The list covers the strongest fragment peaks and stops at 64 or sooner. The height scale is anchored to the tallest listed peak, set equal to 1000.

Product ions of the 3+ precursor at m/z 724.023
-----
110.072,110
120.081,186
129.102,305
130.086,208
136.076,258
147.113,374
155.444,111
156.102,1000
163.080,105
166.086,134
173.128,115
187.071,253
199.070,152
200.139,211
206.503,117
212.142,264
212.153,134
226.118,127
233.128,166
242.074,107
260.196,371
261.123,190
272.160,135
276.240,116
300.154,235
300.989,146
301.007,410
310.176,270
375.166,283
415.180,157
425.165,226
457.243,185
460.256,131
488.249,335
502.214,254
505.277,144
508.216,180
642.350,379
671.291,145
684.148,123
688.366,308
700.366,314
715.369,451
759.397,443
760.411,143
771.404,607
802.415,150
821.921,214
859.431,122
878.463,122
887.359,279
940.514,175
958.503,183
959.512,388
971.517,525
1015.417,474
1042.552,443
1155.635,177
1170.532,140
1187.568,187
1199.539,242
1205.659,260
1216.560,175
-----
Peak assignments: 771.404 is y7, 971.517 is y8, 1015.417 is b9, 1042.552 is y9, 642.350 is y11^2+, 147.113 is y1, 700.366 is y6, 129.102 is y1-18, 887.359 is b8, 310.176 is y2, 136.076 is immonium Y, 1199.539 is b11, 130.086 is y1-17, 120.081 is immonium F, 457.243 is y3, 508.216 is b9^2+, 1155.635 is y10, 671.291 is b6, 110.072 is immonium H
Top candidate: NASHFNSEQLAK[Lactyl]AATAFYK
Estimated confidence: strong, 90%
PTMs: lactylation on K12
Elemental formula: C97H144N26O31
Backbone bonds with an ion: 10 of 18
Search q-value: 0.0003
Protein match: Fatty acid synthase (LOC127751615, A0A9C6X906)
Neutral mass: 2169.047 Da
Residues whose order the peaks leave open: N1-N6, S7-E8, A14-A16

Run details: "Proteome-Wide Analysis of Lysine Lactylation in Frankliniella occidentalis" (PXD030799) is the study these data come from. This sample is of Frankliniella sp. BIOUG14947-G11 origin. Whole thrips ground in liquid nitrogen, urea lysis, TCA precipitation, trypsin digestion, anti-L-lactyllysine antibody immunoaffinity enrichment; nanoLC reversed-phase C18, 60 min gradient, Orbitrap data-dependent MS/MS (HCD). The sample: material: whole insect; extract: anti-lactyllysine immunoaffinity enrichment. Protein digestion was performed with trypsin. The measurements used Q Exactive HF as the mass spectrometer and HCD for fragmentation.